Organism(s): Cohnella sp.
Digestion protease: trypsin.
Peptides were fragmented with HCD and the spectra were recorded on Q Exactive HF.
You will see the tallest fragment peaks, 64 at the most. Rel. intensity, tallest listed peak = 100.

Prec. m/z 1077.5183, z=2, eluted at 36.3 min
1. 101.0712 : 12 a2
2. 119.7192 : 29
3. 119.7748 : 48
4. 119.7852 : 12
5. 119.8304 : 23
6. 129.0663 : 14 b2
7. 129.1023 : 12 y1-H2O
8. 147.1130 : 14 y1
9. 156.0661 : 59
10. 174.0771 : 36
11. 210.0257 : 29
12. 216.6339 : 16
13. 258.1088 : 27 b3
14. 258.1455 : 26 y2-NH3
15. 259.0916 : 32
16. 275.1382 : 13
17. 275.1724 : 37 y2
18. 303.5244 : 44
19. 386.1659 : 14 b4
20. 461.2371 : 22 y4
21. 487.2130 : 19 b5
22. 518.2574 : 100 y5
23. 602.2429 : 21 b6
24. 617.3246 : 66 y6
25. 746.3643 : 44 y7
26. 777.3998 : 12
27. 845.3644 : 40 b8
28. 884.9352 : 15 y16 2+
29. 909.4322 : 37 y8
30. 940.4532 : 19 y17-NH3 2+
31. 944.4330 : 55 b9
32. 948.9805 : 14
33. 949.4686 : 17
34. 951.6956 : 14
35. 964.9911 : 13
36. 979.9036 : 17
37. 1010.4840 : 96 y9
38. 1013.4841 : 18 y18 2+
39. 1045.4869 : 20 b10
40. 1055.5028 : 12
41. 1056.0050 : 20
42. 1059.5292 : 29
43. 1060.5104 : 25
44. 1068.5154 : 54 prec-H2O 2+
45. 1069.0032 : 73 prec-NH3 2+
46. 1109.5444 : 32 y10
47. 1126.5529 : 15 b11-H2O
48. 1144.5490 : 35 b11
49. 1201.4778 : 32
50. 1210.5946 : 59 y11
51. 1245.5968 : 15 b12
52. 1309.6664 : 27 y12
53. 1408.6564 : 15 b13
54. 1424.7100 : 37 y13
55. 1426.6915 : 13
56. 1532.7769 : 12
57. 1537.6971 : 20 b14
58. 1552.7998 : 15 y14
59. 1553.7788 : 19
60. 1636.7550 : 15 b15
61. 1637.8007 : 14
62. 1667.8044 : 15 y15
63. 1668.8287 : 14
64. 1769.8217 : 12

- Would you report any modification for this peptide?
  None to report.

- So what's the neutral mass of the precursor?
  2153.022 Da, calculated as (m/z − 1.00728) × 2.

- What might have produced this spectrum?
  GAEQTDKDVTVTYEVGGEQK
Certainty: confident, 99%

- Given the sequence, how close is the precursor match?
  The calculated m/z is 1077.5135, so the error is +4.5 ppm.

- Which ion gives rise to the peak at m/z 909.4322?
  m/z 909.4322 is identified as y8, representing the last 8 residues (YEVGGEQK), charge 1+.